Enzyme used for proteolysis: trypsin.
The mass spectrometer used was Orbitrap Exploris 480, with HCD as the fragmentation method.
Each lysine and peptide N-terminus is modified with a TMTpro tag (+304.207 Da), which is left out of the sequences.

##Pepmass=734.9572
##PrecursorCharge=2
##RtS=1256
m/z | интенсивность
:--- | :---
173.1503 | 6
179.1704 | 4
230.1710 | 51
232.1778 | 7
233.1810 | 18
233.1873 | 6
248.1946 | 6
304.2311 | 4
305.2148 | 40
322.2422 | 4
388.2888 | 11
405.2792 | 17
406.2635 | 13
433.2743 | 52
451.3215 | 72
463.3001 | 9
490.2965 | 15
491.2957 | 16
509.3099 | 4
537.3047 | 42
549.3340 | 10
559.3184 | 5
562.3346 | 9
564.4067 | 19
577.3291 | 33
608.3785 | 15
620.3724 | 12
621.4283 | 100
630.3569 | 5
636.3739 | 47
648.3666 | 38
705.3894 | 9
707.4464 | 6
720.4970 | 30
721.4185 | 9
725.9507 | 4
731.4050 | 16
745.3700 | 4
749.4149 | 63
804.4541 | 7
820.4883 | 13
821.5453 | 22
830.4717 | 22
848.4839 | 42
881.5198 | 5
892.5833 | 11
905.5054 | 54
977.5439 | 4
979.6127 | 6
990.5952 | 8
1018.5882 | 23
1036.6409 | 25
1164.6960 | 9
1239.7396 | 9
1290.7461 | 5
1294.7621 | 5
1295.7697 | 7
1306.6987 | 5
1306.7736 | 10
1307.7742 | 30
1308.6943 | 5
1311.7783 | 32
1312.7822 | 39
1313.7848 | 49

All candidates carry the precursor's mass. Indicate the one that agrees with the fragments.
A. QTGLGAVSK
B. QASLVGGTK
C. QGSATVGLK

Chosen: C (QGSATVGLK).

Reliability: confident
Peak labels: 305.2148 (tag ion), 405.2792 (a1), 433.2743 (b1), 451.3215 (y1), 490.2965 (b2), 549.3340 (a3), 559.3184 (b3-18), 564.4067 (y2), 577.3291 (b3), 620.3724 (a4), 621.4283 (y3), 630.3569 (b4-18), 648.3666 (b4), 720.4970 (y4), 721.4185 (a5), 725.9507 (precursor-18^2), 731.4050 (b5-18), 749.4149 (b5), 820.4883 (a6), 821.5453 (y5), 830.4717 (b6-18), 848.4839 (b6), 892.5833 (y6), 905.5054 (b7), 979.6127 (y7), 990.5952 (a8), 1018.5882 (b8), 1036.6409 (y8)